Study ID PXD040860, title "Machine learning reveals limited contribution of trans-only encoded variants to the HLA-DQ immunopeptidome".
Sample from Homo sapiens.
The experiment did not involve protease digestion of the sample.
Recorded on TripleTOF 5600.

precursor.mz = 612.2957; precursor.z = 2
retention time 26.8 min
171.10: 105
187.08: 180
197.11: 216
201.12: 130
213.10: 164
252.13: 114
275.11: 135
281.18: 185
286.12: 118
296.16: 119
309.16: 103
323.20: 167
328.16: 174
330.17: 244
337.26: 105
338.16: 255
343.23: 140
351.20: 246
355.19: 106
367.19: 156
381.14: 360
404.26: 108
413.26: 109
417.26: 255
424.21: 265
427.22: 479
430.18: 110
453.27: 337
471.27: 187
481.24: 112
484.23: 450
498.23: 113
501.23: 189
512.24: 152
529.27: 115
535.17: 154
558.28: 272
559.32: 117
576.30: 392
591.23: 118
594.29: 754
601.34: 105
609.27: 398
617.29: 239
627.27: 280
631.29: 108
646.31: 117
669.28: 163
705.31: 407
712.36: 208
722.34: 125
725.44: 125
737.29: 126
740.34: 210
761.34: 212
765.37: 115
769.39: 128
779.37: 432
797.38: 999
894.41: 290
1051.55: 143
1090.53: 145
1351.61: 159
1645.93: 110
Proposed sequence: EGPDLDLGPPVD [near certain]
Precursor mass error: +4.2 ppm | Bonds covered: 6 of 11 | Protein: RNA-binding protein EWS (EWSR1, Q01844) | Location: 342-353 | Protein's organism: Homo sapiens | Neutral mass: 1222.577 Da
Ion assignments: 330.17 = y3, 427.22 = y4, 484.23 = y5, 712.36 = y7, 512.24 = b5, 627.27 = b6, 740.34 = b7, 797.38 = b8, 894.41 = b9, 1090.53 = b11, 381.14 = b4-H2O, 722.34 = b7-H2O, 779.37 = b8-H2O